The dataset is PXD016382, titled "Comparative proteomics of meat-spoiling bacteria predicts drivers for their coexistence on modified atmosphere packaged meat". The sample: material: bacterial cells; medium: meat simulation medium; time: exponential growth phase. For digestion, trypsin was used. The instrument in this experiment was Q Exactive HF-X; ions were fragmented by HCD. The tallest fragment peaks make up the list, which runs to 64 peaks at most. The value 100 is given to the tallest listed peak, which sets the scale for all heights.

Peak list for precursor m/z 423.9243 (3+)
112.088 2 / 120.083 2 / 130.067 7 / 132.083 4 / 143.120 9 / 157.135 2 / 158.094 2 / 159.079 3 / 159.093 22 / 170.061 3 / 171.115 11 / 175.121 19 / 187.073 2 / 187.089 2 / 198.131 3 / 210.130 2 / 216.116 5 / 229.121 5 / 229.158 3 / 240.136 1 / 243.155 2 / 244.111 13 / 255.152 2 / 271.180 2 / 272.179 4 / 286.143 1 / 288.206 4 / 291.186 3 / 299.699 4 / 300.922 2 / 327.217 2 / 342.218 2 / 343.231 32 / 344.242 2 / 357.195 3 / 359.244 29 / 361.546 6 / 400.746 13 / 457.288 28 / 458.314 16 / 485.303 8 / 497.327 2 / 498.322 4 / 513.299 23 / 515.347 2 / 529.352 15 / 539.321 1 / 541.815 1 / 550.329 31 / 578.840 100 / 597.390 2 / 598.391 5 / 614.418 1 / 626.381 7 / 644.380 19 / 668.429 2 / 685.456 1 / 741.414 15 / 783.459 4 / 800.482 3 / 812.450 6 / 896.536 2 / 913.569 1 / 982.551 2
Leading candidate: unknown